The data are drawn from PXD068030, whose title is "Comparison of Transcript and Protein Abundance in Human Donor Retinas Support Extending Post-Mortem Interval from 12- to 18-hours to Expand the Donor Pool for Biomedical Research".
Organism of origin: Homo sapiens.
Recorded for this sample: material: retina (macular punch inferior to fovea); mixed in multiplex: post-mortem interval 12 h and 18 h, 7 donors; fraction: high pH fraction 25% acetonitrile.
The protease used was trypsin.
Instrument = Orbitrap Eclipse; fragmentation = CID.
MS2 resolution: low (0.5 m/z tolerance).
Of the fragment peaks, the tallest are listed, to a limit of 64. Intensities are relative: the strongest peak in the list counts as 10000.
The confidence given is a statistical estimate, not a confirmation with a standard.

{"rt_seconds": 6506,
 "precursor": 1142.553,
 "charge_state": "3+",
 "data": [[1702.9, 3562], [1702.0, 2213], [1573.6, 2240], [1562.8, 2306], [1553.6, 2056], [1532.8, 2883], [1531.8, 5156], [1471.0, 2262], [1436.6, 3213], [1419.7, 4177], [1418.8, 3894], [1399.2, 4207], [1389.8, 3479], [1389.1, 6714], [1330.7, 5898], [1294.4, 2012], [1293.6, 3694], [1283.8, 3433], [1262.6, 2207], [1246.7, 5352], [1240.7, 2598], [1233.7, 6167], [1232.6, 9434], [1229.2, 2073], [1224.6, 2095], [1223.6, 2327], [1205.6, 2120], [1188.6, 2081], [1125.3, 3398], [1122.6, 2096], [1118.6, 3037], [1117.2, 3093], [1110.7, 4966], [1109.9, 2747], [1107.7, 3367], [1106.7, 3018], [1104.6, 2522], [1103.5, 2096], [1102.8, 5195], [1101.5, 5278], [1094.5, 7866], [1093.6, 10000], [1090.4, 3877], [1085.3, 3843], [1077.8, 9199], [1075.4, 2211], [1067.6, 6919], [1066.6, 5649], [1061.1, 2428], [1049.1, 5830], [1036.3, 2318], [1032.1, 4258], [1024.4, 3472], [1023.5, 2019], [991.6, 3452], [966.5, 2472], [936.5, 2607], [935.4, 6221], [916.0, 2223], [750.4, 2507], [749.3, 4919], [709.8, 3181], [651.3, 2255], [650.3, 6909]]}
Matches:
1. [TMTpro]-QSVGNEAEIWLGLNDMAAEGTWVDMTGAR (confidence 0.90)
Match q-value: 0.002
Organism: Homo sapiens
Neutral mass: 3424.637 Da
Explained peaks: 650.3 [y6]; 749.3 [y7]; 935.4 [y8]; 1093.6 [y10]; 1293.6 [y12]; 1232.6 [b9]; 1418.8 [b10]; 1531.8 [b11]; 1702.0 [b13]; 1389.1 [b23^2]; 1075.4 [y10-H2O]; 1205.6 [y11-NH3]; 1101.5 [b8-H2O]; 651.3 [y6 iso1]; 750.4 [y7 iso1]; 936.5 [y8 iso1]; 1094.5 [y10 iso1]; 1233.7 [b9 iso1]; 1294.4 [y12 iso1]; 1419.7 [b10 iso1]; 1532.8 [b11 iso1]